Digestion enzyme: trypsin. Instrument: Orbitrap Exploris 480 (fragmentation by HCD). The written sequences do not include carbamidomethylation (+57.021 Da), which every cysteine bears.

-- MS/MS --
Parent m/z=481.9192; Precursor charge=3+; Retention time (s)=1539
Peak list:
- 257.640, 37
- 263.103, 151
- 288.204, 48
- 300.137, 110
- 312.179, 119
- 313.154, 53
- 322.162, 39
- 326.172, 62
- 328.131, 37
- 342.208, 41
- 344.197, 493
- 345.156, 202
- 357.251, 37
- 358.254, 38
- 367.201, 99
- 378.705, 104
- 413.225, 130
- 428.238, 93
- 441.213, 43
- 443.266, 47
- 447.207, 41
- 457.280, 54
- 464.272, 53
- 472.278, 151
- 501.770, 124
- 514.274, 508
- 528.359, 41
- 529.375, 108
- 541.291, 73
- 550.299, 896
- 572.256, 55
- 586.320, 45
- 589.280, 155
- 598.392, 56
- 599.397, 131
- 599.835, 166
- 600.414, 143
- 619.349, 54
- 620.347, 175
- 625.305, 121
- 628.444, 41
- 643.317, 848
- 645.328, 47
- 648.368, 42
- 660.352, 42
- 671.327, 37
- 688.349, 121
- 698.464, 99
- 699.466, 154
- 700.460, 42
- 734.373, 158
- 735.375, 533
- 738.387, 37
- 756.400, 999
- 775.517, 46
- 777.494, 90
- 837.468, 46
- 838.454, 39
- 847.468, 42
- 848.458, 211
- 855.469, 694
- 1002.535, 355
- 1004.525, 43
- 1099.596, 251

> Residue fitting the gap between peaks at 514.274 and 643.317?
The interval measures 129.043 and matches glutamate (E), residue mass 129.043.

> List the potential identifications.
1) MNVPFVIETTHR	0.99

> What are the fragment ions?
  257.640 y4^2+
  312.179 y2
  313.154 y5-H2O^2+
  322.162 y5^2+
  328.131 b3-NH3
  344.197 internal-VPF
  345.156 b3
  367.201 y9^3+
  378.705 y6^2+
  413.225 y3
  428.238 y7^2+
  443.266 internal-VPFV
  457.280 internal-PFVI
  501.770 y8^2+
  514.274 y4
  541.291 y9-H2O^2+
  550.299 y9^2+
  572.256 b5-NH3
  586.320 internal-PFVIE
  589.280 b5
  599.835 y10^2+
  625.305 y5-H2O
  643.317 y5
  660.352 a6
  671.327 b6-NH3
  688.349 b6
  738.387 y6-H2O
  756.400 y6
  837.468 y7-H2O
  855.469 y7
  1002.535 y8
  1099.596 y9